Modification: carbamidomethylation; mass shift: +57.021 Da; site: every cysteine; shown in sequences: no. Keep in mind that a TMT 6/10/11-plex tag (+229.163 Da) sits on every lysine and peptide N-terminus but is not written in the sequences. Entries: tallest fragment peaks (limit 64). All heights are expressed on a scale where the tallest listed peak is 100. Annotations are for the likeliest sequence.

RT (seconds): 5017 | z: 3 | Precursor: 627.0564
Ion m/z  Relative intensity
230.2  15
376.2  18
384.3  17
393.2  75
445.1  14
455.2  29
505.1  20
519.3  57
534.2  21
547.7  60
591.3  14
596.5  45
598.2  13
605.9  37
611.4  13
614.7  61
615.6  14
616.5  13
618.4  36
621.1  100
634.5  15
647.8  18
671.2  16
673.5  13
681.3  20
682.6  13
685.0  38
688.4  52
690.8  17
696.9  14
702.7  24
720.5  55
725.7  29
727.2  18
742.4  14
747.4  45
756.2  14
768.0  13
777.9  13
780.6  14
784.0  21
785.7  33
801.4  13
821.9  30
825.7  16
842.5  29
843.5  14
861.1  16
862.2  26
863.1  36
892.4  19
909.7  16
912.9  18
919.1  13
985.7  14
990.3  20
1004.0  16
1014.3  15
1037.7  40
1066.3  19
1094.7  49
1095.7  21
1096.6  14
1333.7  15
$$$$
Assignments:
376.2 y(1)
534.2 y(3)
591.3 y(4)
688.4 y(5)
785.7 y(6)
393.2 y(6)++
842.5 y(7)
747.4 y(13)++
909.7 b(6)
1037.7 b(7)
519.3 b(7)++
1094.7 b(8)
547.7 b(8)++
673.5 b(11)++
596.5 b(9)++ or b(3)
621.1 p-H2O+++
843.5 y(7) isotope
1095.7 b(8) isotope
Candidate: RPLSLIQGPPGTGK
Assignment confidence: 0.99
Molecular formula: C79[13C]8H149N21[15N]2O22; Calculated mass: 1878.1457 Da; Precursor error: +0.9 ppm; Backbone bonds with an ion: 8 of 13; Organism: Homo sapiens; Peptide ends: one end was not made by the enzyme; Order taken from the database: P2-I6, T12-G13

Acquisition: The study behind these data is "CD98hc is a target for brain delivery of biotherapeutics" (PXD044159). Species sampled: Homo sapiens. Brain capillaries lysed in DDM buffer, sonicated, reduced/alkylated, TCA-precipitated, LysC/trypsin digested, TMT 10-plex labelled, pooled, high-pH reversed-phase fractionated into 8 fractions; LC-MS2/MS3 on Orbitrap Fusion. The proteins underwent trypsin digestion. Peptides were fragmented with CID and the spectra were recorded on Orbitrap Fusion. Expect fragment mass errors of up to 0.5 m/z.